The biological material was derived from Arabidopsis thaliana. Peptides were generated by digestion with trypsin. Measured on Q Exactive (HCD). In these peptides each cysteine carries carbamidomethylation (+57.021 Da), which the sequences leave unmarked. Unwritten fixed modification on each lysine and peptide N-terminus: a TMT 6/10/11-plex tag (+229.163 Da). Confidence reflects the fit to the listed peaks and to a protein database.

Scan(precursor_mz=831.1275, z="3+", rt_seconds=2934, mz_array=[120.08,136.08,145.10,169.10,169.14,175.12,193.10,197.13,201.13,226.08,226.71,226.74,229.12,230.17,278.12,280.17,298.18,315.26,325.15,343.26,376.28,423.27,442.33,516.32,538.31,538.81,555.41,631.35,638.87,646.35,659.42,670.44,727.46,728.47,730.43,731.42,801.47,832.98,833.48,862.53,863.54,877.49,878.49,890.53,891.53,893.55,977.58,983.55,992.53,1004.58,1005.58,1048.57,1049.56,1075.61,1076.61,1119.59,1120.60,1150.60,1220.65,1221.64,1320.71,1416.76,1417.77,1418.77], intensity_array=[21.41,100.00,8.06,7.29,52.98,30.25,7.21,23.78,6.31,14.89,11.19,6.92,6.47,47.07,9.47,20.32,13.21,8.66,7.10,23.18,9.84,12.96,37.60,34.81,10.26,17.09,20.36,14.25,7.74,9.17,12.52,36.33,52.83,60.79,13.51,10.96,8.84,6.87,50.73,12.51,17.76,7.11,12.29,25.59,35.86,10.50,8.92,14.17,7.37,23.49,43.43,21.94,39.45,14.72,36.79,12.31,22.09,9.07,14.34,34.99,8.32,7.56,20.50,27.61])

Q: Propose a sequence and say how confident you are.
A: {"IVLDGYNAPVTAGNFVDLVER": "99%"}

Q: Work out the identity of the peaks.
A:
* 175.12 = y1
* 516.32 = y4
* 631.35 = y5
* 730.43 = y6
* 877.49 = y7
* 1048.57 = y9
* 1119.59 = y10
* 1220.65 = y11
* 1416.76 = y13
* 343.26 = b1
* 442.33 = b2
* 555.41 = b3
* 670.44 = b4
* 727.46 = b5
* 890.53 = b6
* 1004.58 = b7
* 1075.61 = b8
* 315.26 = a1
* 862.53 = a6
* 280.17 = internal PVT-H2O
* 298.18 = internal PVT
* 120.08 = immonium F
* 136.08 = immonium Y
* 230.17 = cleaved tag

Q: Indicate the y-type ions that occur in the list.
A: y1, y4, y5, y6, y7, y9, y10, y11 and y13.

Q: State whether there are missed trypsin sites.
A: None were missed.

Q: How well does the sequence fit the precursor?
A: m/z calculated: 831.1180. Resulting error: +11.4 ppm.

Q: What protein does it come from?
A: Peptidyl-prolyl cis-trans isomerase CYP38, chloroplastic (CYP38, Q9SSA5), residues 260 to 280 (other genes whose proteins hold it: 1).